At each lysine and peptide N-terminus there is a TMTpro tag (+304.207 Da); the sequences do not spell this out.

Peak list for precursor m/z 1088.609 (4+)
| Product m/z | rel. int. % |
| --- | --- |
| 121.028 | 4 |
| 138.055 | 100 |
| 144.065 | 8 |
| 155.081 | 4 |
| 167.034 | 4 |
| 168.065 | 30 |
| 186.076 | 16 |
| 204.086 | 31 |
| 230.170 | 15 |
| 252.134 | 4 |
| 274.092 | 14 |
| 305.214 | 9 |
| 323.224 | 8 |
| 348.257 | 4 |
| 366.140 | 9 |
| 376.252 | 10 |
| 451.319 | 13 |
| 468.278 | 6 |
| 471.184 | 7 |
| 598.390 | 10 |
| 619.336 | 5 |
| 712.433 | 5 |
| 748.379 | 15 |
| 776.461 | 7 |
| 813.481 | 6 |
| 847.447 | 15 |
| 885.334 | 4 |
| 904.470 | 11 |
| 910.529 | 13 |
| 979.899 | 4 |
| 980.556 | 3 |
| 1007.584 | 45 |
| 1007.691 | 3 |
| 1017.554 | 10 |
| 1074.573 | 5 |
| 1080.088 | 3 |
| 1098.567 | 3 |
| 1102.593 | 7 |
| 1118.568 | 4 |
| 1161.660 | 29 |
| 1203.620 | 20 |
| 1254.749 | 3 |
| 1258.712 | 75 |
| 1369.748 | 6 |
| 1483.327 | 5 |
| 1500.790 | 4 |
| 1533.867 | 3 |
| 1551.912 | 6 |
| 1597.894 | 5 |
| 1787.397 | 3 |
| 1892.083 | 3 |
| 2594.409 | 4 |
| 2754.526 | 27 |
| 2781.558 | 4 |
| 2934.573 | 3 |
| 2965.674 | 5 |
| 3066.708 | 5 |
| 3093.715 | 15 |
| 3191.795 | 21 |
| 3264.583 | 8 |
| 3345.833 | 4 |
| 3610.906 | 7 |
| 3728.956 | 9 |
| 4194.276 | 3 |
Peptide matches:
- AENEVGIGEPSLPSRPVVAKDPIEPPGPPTNFK - almost certain
Modified residues: only the fixed ones; Chemical formula: C178[13C]21H319N43[15N]6O58; Protein: Titin (Ttn, A2ASS6); Location: 20261-20293; Taxon: Mus musculus; Neutral mass: 4350.407 Da; Order not shown by the fragments: E2-N3, P10-L12, P13-D21, P22-E24, P26-G27
Peak assignments: internal PG = 155.08, internal PPG = 252.13, intact tag = 305.21, a1 = 348.26, b1 = 376.25, y1 = 451.32, y2 = 598.39, b3 = 619.34, y3 = 712.43, b4 = 748.38, y4 = 813.48, b5 = 847.45, b6 = 904.47, y5 = 910.53, y6 = 1007.58, b7 = 1017.55, b8 = 1074.57, y8 = 1161.66, b9 = 1203.62, y9 = 1258.71, y10-H2O = 1369.75, b12 = 1500.79, y12 = 1597.89, b21 = 2754.53, b24 = 3093.72

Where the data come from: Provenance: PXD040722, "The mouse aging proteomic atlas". The specimen is from Mus musculus. Recorded for this sample: strain: C57BL/6J; genotype: wild type; mixed in run: ages 6, 15, 24 and 30 months. The protein sample was treated with trypsin for digestion. Measured on Orbitrap Fusion Lumos.